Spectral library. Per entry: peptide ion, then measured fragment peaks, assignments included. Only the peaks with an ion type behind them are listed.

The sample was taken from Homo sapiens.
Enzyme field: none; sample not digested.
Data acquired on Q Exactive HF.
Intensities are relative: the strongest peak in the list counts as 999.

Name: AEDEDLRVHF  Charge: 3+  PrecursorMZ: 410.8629
86.097[92] <immonium L/I>
88.040[38] <immonium D>
102.056[344] <immonium E>
110.072[498] <immonium H>
120.081[291] <immonium F>
166.087[209] <y1>
173.093[614] <a2>
201.088[168] <b2>
217.082[134] <internal ED-CO>
227.067[67] <internal ED-H2O>
245.077[101] <internal ED>
303.145[136] <y2>
360.103[64] <internal DED>
402.211[47] <y3>
458.236[44] <y7^2+>
506.320[63] <internal LRVH>
558.316[81] <y4>
671.401[665] <y5>
786.426[509] <y6>
897.462[188] <y7-H2O>
1030.495[999] <y8>
1141.531[537] <y9-H2O>
1159.537[283] <y9>
Estimated confidence: confident

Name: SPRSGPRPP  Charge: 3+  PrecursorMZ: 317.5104
70.066[999] <immonium P>
157.097[58] <a2>
213.124[179] <y2>
369.225[94] <y3>
398.215[66] <internal PRSG>
466.277[203] <y4>
485.249[40] <b5>
523.298[42] <y5>
610.331[69] <y6>
863.484[462] <y8>
Estimated confidence: confident

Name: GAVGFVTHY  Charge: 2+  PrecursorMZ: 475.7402
72.082[999] <immonium V>
74.061[57] <immonium T>
101.072[173] <a2>
110.072[165] <immonium H>
120.081[357] <immonium F>
129.066[106] <b2>
129.103[169] <internal VG-CO>
136.076[165] <immonium Y>
157.098[61] <internal VG>
183.113[114] <internal VT-H2O>
201.124[60] <internal VT>
205.098[91] <internal GF>
228.135[67] <b3>
239.115[65] <internal TH>
319.141[281] <y2>
338.184[41] <internal VTH>
411.712[41] <y7^2+>
420.189[240] <y3>
519.258[159] <y4>
666.327[115] <y5>
723.348[356] <y6>
Estimated confidence: confident